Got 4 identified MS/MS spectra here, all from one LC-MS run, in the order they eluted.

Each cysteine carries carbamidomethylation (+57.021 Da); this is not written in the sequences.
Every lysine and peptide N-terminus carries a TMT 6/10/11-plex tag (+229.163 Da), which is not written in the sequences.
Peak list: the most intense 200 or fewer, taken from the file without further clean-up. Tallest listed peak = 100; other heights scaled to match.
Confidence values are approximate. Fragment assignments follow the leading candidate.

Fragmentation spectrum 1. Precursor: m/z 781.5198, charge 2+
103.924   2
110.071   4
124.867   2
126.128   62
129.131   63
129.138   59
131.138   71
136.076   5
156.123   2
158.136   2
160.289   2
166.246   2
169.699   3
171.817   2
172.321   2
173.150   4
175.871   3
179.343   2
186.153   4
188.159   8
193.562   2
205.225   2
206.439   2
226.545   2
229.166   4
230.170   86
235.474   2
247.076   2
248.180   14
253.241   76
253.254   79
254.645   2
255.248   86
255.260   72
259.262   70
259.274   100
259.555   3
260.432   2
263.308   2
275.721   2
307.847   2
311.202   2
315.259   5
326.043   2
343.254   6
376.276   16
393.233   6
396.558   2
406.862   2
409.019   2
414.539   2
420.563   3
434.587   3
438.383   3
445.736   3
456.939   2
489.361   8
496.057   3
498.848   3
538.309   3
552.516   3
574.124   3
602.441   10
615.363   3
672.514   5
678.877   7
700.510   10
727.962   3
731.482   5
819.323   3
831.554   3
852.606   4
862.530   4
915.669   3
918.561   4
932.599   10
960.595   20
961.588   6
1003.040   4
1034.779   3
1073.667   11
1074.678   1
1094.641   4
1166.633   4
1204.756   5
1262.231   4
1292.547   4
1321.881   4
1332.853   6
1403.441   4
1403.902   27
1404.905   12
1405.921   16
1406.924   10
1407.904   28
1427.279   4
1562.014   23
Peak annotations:
| m/z | ion |
|---|---|
| 376.28 | y1 |
| 489.36 | y2 |
| 602.44 | y3 |
| 731.48 | y4 |
| 862.53 | y5 |
| 343.25 | b1 |
| 700.51 | b2 |
| 831.55 | b3 |
| 960.60 | b4 |
| 1073.67 | b5 |
| 315.26 | a1 |
| 672.51 | a2 |
| 932.60 | a4 |
| 230.17 | cleaved tag |
| 126.13 | reporter |
| 129.13 | reporter |
| 129.14 | reporter |
| 131.14 | reporter |
| 1074.68 | b5 isotope |
Interpretation: LKMEILK (90%)
Formula: C64[13C]12H135N12[15N]3O16S
Mass error: +0.3 ppm
Matched intensity: 36%
Measured neutral mass: 1561.025 Da

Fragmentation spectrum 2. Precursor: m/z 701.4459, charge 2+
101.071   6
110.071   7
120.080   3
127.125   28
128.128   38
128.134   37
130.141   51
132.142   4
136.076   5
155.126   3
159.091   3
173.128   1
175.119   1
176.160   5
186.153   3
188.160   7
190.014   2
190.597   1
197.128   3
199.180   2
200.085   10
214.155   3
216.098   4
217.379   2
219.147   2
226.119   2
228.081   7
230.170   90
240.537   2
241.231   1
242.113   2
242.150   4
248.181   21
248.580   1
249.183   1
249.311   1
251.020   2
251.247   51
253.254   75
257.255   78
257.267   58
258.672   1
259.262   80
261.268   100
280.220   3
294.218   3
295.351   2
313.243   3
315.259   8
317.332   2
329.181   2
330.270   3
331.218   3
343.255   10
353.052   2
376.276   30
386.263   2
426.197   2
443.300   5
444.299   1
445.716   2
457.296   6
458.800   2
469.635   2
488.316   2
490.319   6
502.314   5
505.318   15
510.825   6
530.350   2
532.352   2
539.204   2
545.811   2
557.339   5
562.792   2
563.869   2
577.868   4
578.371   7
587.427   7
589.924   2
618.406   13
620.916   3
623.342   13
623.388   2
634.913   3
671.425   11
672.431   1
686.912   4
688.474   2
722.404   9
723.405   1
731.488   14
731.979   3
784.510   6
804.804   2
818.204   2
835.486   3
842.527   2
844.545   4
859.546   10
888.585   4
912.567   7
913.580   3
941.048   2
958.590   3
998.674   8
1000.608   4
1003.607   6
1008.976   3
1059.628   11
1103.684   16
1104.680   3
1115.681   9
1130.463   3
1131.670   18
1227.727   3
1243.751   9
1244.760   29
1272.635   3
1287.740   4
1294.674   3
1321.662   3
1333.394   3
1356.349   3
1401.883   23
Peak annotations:
| m/z | ion |
|---|---|
| 376.28 | y1 |
| 490.32 | y2 |
| 844.55 | y5 |
| 958.59 | y7 |
| 1059.63 | y8 |
| 343.26 | b1 |
| 671.43 | b5 |
| 784.51 | b6 |
| 912.57 | b7 |
| 315.26 | a1 |
| 1401.88 | precursor |
| 101.07 | imm(Q) |
| 230.17 | cleaved tag |
| 127.13 | reporter |
| 128.13 | reporter |
| 128.13 | reporter |
| 130.14 | reporter |
| 672.43 | b5 isotope |
Interpretation: LTGGLLQNK (85%)
Formula: C57[13C]8H114N14[15N]2O17
Mass error: +1.1 ppm
Matched intensity: 29%
Measured neutral mass: 1400.877 Da
Apparently also in the isolation window: KISESQIQLLEK (3+), giving y2 505.32, y3 618.41, y4 731.49, y5 859.55, b6 1131.67, b7 1244.76

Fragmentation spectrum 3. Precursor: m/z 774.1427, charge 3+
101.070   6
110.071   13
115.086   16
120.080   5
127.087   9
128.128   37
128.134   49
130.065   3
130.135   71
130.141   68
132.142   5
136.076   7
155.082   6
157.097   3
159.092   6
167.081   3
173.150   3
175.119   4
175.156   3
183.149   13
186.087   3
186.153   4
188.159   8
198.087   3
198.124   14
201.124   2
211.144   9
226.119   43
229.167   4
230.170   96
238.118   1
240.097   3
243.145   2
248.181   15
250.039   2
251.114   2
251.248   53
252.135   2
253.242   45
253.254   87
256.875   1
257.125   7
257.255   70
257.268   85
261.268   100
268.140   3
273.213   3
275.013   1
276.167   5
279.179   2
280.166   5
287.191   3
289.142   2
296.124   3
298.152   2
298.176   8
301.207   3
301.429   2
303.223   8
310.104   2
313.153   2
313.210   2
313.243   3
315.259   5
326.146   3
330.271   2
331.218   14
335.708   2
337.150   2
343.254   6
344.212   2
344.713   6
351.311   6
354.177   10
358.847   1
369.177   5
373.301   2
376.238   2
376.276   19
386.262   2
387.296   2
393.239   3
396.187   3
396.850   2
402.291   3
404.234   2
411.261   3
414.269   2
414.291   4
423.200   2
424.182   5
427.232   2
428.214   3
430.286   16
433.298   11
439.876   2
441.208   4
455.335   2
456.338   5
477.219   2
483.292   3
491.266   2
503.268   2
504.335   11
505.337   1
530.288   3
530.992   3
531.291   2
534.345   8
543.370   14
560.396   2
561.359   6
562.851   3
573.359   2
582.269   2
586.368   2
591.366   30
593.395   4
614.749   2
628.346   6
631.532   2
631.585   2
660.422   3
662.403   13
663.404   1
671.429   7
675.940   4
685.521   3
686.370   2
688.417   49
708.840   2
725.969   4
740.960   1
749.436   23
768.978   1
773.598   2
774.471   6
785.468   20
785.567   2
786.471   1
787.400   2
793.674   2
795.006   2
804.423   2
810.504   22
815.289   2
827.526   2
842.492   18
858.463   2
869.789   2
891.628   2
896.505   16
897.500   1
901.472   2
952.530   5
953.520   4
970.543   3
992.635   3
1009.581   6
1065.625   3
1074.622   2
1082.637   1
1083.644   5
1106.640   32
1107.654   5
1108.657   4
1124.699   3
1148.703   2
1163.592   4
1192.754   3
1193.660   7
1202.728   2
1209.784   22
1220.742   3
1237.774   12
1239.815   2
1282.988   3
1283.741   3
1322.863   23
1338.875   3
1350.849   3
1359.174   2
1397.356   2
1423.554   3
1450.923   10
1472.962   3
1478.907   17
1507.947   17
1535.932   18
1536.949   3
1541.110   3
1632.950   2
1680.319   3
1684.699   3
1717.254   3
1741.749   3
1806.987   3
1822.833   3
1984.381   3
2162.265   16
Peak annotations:
| m/z | ion |
|---|---|
| 376.28 | y1 |
| 433.30 | y2 |
| 534.35 | y3 |
| 591.37 | y4 |
| 688.42 | y5 |
| 344.71 | y5^2 |
| 785.47 | y6 |
| 393.24 | y6^2 |
| 842.49 | y7 |
| 970.54 | y8 |
| 1083.64 | y9 |
| 1283.74 | y11 |
| 331.22 | b1 |
| 430.29 | b2 |
| 543.37 | b3 |
| 671.43 | b4 |
| 827.53 | b5 |
| 414.27 | b5^2 |
| 1124.70 | b8 |
| 562.85 | b8^2 |
| 1237.77 | b9 |
| 675.94 | b10^2 |
| 1478.91 | b11 |
| 1535.93 | b12 |
| 573.36 | y4-18 |
| 335.71 | y5-18^2 |
| 952.53 | y8-18 |
| 953.52 | y8-17 |
| 1065.63 | y9-18 |
| 1632.95 | y14-17 |
| 810.50 | b5-17 |
| 1220.74 | b9-17 |
| 303.22 | a1 |
| 402.29 | a2 |
| 1209.78 | a9 |
| 1450.92 | a11 |
| 1507.95 | a12 |
| 252.14 | internal GPP |
| 280.17 | internal PLS-18 |
| 298.18 | internal PLS |
| 313.15 | internal PGTG |
| 411.26 | internal PLSL |
| 101.07 | imm(Q) |
| 230.17 | cleaved tag |
| 128.13 | reporter |
| 128.13 | reporter |
| 130.14 | reporter |
| 130.14 | reporter |
| 786.47 | y6 isotope |
Interpretation: TVLQRPLSLIQGPPGTGK (99%)
Formula: C99[13C]8H184N26[15N]2O28
Mass error: +0.8 ppm
Matched intensity: 40%
Protein: Regulator of nonsense transcripts 1 (MGAL_10B032222, A0A8B6E947)
Taxon: Mytilus galloprovincialis
Measured neutral mass: 2319.406 Da

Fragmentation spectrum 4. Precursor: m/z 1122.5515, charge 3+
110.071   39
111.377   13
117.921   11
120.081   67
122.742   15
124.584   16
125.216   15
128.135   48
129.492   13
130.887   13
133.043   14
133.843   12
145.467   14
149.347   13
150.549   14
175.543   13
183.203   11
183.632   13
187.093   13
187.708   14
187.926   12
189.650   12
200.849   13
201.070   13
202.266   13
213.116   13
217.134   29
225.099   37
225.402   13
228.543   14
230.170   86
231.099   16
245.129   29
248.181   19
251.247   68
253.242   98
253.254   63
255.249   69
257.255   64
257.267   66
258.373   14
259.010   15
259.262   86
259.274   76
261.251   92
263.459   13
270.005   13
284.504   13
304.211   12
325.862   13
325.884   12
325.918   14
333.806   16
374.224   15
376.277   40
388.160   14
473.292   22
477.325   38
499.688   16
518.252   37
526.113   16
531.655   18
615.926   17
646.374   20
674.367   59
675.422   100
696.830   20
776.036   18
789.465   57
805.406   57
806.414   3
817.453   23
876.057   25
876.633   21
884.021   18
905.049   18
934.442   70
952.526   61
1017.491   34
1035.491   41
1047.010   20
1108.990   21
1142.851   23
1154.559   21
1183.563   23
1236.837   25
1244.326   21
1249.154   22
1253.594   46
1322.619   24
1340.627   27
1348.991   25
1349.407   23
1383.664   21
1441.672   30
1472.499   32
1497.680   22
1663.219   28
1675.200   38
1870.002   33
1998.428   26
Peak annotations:
| m/z | ion |
|---|---|
| 376.28 | y1 |
| 477.33 | y2 |
| 675.42 | y4 |
| 789.47 | y5 |
| 952.53 | y6 |
| 374.22 | b2 |
| 473.29 | b3 |
| 674.37 | b5 |
| 805.41 | b6 |
| 934.44 | b7 |
| 1035.49 | b8 |
| 1253.59 | b10 |
| 1340.63 | b11 |
| 1017.49 | b8-18 |
| 1322.62 | b11-18 |
| 646.37 | a5 |
| 388.16 | internal SHY |
| 110.07 | imm(H) |
| 120.08 | imm(F) |
| 133.04 | imm(C(cam)) |
| 230.17 | cleaved tag |
| 128.14 | reporter |
| 806.41 | b6 isotope |
Interpretation: GSVSNMETFASAFNCPFISHYNPTTK (99%)
Formula: C144[13C]8H227N35[15N]2O45S2
Mass error: +1.9 ppm
Matched intensity: 33%
Protein: Endothelin-converting enzyme 1 (MGAL_10B047999, A0A8B6EW32)
Taxon: Mytilus galloprovincialis
Measured neutral mass: 3364.633 Da

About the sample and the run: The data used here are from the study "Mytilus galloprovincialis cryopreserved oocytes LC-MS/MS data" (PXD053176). The origin of the sample is Mytilus galloprovincialis. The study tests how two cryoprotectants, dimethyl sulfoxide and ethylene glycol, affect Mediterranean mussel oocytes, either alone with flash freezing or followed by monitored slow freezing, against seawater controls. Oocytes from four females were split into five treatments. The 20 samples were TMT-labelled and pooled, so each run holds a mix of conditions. Recorded for this sample: material: oocytes; multiplexed conditions: seawater control, DMSO 1.5 M, ethylene glycol 1.5 M, each cryoprotectant with flash freezing or monitored slow freezing; fraction: 8. For digestion, trypsin was used. The mass spectrometer used for acquisition was LTQ Orbitrap Elite.